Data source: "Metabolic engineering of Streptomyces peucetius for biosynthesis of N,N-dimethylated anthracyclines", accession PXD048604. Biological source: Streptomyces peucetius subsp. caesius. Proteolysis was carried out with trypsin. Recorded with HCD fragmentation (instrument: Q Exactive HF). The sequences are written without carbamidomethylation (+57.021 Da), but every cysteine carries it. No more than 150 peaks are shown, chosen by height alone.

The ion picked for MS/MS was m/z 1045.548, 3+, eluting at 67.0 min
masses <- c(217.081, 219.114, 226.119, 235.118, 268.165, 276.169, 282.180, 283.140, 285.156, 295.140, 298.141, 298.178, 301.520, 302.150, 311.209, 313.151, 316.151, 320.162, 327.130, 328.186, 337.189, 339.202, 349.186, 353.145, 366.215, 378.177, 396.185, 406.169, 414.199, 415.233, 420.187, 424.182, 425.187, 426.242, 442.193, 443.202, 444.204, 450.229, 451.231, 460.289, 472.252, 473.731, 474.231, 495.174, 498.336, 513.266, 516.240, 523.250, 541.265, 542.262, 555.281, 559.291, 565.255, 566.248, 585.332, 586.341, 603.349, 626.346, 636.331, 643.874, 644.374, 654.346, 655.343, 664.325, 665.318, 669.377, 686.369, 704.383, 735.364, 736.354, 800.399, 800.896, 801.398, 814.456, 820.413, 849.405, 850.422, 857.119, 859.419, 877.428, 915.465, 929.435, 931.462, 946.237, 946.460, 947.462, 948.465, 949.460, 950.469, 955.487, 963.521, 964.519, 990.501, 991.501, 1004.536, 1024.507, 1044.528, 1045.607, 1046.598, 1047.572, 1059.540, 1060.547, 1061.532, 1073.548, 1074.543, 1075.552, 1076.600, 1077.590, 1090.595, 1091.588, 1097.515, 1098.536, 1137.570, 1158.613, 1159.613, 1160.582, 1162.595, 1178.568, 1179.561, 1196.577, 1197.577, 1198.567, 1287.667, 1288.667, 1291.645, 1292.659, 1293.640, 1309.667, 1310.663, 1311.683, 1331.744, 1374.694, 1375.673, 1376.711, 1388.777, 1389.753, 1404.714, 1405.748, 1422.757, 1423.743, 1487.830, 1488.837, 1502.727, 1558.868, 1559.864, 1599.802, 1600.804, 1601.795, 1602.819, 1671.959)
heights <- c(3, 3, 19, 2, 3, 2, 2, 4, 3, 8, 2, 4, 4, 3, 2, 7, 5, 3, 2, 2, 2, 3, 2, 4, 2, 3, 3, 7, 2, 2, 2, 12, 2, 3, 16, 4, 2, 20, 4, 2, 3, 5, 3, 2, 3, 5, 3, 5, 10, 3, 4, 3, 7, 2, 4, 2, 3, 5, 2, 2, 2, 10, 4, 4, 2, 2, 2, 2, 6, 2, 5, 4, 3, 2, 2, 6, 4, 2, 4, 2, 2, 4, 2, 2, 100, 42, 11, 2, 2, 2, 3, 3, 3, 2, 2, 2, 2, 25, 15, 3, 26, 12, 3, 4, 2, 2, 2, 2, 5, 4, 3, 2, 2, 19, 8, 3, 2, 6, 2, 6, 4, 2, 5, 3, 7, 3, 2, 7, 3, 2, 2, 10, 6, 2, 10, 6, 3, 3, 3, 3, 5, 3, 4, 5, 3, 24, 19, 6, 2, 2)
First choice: FATLGLTYDDVLLLPGASEVLPNAVDTSSR
Probability correct: 99%
Modifications: none | Share of listed intensity explained: 62% | Cleavages seen: 20 of 29 | Protein match: Inosine-5'-monophosphate dehydrogenase (guaB, A0ABY6IA49) | Position in protein: 11-40 | Neutral mass: 3133.622 Da
Annotation:
mz,ion
217.08,internal SE
219.11,b2
226.12,internal PGA
268.17,internal LPG
283.14,internal PNA
285.16,internal NAV
298.14,internal SEV-H2O
302.15,b3-H2O
313.15,internal PGAS
316.15,internal SEV
320.16,b3
328.19,internal DVL
339.20,internal LPGA
349.19,y3
415.23,b4-H2O
442.19,internal PGASE
450.23,y4
451.23,y4 M+1
472.25,b5-H2O
473.73,y9^2
474.23,y9^2 M+1
495.17,internal TYDD
541.27,internal PGASEV
565.26,y5
585.33,b6-H2O
586.34,b6-H2O M+1
603.35,b6
664.33,y6
735.36,y7
800.40,y16^2
800.90,y16^2 M+1
801.40,y16^2 M+2
849.41,y8
929.44,y9-NH3
946.46,y9
947.46,y9 M+1
948.47,y9 M+2
949.46,y9 M+3
1059.54,y10
1060.55,y10 M+1
1097.52,b10
1158.61,y11
1159.61,y11 M+1
1178.57,b11-H2O
1179.56,b11-H2O M+1
1196.58,b11
1197.58,b11 M+1
1287.67,y12
1288.67,y12 M+1
1291.65,b12-H2O
1292.66,b12-H2O M+1
1309.67,b12
1310.66,b12 M+1
1374.69,y13
1404.71,b13-H2O
1422.76,b13
1502.73,y15
1599.80,y16
1600.80,y16 M+1
1601.80,y16 M+2